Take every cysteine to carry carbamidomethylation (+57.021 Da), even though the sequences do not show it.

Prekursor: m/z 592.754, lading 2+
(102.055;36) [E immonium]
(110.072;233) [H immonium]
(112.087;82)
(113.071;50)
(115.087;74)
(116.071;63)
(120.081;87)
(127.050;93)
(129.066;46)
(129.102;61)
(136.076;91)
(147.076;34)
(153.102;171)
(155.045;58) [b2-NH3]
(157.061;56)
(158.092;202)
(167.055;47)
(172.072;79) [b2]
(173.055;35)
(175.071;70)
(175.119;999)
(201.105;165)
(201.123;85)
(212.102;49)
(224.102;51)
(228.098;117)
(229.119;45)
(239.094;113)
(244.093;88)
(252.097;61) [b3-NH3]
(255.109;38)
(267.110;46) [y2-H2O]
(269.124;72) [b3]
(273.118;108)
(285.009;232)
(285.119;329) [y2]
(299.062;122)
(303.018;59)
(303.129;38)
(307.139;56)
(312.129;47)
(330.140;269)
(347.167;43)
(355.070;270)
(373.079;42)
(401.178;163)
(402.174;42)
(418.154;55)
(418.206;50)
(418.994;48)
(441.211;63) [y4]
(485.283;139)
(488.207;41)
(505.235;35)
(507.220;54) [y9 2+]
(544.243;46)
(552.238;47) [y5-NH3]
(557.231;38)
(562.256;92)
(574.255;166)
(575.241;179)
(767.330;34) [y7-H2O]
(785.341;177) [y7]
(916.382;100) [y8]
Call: GNPMSEQGVHE (confidence 0.99)
Monoisotopic mass: 1183.4928 Da

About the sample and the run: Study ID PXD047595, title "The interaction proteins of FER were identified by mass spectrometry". The material is from Arabidopsis thaliana. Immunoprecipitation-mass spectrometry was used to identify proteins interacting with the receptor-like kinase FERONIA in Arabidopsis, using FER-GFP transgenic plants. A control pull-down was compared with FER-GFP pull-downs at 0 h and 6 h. Recorded for this sample: genotype: FER-GFP transgenic; treatment: FER-GFP pull-down. The digesting enzyme was trypsin. Acquisition details: instrument Q Exactive Plus, fragmentation HCD.